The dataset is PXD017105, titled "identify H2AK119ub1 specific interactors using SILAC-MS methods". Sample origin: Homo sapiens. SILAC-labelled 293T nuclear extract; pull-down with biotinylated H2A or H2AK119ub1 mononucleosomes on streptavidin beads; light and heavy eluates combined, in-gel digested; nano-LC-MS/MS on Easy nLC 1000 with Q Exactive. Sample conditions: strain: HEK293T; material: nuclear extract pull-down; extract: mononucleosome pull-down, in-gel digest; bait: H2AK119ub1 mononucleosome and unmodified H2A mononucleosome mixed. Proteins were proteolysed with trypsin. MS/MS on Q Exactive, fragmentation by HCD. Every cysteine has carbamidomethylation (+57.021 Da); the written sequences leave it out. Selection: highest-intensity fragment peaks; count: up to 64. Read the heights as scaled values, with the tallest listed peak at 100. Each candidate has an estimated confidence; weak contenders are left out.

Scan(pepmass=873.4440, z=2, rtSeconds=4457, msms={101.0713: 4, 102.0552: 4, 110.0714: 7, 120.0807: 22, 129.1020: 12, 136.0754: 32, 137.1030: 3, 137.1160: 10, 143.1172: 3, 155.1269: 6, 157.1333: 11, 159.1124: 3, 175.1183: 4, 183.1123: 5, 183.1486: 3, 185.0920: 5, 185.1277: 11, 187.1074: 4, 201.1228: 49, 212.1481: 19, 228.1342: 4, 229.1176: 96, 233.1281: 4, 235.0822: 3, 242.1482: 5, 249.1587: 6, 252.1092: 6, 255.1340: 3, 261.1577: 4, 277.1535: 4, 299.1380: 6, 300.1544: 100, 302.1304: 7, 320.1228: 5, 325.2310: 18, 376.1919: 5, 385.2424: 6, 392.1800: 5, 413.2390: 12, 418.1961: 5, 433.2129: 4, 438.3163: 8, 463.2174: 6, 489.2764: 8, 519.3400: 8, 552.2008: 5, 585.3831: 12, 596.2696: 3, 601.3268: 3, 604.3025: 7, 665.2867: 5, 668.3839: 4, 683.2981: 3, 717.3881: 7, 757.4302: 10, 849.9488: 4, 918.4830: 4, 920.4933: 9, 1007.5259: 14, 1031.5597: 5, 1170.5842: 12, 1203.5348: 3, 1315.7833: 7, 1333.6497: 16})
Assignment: DLAIYYSYGDFLLGK[Label:13C(6)15N(2)]
Posterior probability: 0.99
Modifications: a heavy SILAC label on K15; Molecular formula: C78[13C]6H120N14[15N]2O24; Precursor mass error: -3.9 ppm; Explained intensity: 71%; Organism: Homo sapiens; Residues the ladder does not order: D1-L2, G9-D10
Interpreted peaks: y(1) +K[Label:13C(6)15N(2)] (155.1269) | y(2) +G (212.1481) | y(3) +L (325.2310) | y(4) +L (438.3163) | y(5) +F (585.3831) | y(7) +GD (757.4302) | y(8) +Y (920.4933) | y(9) +S (1007.5259) | y(10) +Y (1170.5842) | y(11) +Y (1333.6497) | b(2) +DL (229.1176) | b(3) +A (300.1544) | b(4) +I (413.2390) | y(1)-18 (137.1160) | a(2) (201.1228) | a(4) (385.2424) | internal LA-28 (157.1333) | internal LA (185.1277) | internal IY-28 (249.1587) | internal FL (261.1577) | internal IY (277.1535) | internal GDF (320.1228) | imm F (120.0807) | imm Y (136.0754)